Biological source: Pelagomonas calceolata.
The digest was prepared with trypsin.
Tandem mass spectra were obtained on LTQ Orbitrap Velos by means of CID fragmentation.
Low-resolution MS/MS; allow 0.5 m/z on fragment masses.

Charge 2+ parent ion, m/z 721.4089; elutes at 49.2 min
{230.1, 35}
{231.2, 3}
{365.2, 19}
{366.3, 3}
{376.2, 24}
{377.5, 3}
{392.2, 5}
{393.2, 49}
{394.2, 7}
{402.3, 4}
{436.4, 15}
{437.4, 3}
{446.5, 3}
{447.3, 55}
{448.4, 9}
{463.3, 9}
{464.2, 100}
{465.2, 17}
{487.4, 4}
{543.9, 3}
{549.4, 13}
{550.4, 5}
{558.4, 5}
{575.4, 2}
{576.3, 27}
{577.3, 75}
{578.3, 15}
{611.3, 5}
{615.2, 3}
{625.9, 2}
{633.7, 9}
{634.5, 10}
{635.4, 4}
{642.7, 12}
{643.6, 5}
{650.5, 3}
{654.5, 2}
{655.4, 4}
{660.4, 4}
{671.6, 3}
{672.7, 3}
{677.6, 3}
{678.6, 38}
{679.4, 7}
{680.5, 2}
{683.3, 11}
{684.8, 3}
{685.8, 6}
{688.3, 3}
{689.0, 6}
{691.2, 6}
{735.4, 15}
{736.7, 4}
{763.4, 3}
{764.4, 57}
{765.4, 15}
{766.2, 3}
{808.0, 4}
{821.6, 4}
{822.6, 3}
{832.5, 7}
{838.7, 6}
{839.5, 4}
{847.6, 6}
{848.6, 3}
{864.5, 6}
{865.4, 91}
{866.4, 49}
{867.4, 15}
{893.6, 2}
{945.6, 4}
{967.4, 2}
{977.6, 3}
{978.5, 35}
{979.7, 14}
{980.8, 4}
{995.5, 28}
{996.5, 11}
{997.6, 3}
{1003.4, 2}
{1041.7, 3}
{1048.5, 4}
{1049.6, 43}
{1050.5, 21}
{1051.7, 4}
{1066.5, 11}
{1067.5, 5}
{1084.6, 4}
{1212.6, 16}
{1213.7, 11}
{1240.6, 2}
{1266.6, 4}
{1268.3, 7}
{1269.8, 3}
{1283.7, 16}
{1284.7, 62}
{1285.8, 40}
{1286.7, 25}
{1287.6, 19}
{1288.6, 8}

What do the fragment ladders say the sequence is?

With a charge of 2+, the precursor at m/z 721.4089 amounts to 1440.803 Da as a neutral molecule.

y fragments, read from the C-terminus, starting with one water and one proton (19.018):
y1 376.2: +357.2 = K(+229.16)
y2 447.3: +71.1 = A
y3 576.3: +129.0 = E
y5 764.4: +188.1 = tentatively G + M, or S + T, order unknown
y6 865.4: +101.0 = T
y7 978.5: +113.1 = L/I
y8 1049.6: +71.1 = A
Last y ion to whole peptide (MH+): 392.2 = Y with the terminal +229.16

b ladder, starting at 1.007 for a proton, read from the N-terminus:
b1 393.2: +392.2 = Y with the terminal +229.16
b2 464.2: +71.0 = A
b3 577.3: +113.1 = L/I
b5 735.4: +158.1 = tentatively A + S, or G + T, order unknown
b7 995.5: +260.1 = tentatively E + M, or F + L/I, or L/I + M(+15.99), or P + Y, order unknown
b8 1066.5: +71.0 = A
Last b -> MH+ - H2O (whole peptide): 357.3 = K(+229.16)

b 735.4 plus y 764.4 differs from the neutral mass plus two protons by 57.0 = G
b 735.4 plus y 576.3 differs from the neutral mass plus two protons by 131.1 = M

Assigned peptide (tmt)-YAITGMEAK(tmt), theoretical mass 1440.805 Da. Telling L from I takes more than these masses.

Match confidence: confident
Matched peaks:
365.2 → a(1)
376.2 → y(1)
393.2 → b(1)
394.2 → b(1) M+1
436.4 → a(2)
447.3 → y(2)
448.4 → y(2) M+1
464.2 → b(2)
465.2 → b(2) M+1
549.4 → a(3)
576.3 → y(3)
577.3 → b(3)
578.3 → b(3) M+1
660.4 → b(4)-H2O
735.4 → b(5)
764.4 → y(5)
765.4 → y(5) M+1
865.4 → y(6)
978.5 → y(7)
995.5 → b(7)
996.5 → b(7) M+1
1048.5 → b(8)-H2O
1049.6 → y(8)
1050.5 → y(8) M+1
1066.5 → b(8)
1067.5 → b(8) M+1